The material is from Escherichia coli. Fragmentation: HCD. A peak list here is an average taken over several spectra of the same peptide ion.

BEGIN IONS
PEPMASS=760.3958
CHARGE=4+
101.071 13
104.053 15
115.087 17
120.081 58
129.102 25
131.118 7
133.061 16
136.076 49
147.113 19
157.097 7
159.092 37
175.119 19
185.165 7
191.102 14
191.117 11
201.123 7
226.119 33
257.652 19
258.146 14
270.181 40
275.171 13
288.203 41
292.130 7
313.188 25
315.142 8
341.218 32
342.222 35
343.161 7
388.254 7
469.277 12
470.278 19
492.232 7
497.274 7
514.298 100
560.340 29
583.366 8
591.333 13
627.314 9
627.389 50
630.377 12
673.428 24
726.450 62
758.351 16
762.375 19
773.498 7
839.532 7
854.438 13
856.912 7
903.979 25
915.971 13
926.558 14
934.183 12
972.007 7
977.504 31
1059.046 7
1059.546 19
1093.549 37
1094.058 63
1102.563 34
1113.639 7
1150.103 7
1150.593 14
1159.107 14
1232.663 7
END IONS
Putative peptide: LQDGNVMPQLGLGVWQASNEEVITAIQK (high)
Mods: none
Elemental formula: C133H216N36O43S
Calculated mass: 3037.5543 Da
Matched intensity: 17%
Bonds covered: 8 of 27
Protein match: Methylglyoxal reductase DkgA (dkgA, Q46857)
Protein positions: 9-36
Labelled peaks:
101.071 imm Q
104.053 imm M
129.102 y1-18
147.113 y1
159.092 imm W
258.146 y2-17
275.171 y2
388.254 y3
560.340 y5
627.314 b6
673.428 y6
758.351 b7
972.007 y18^2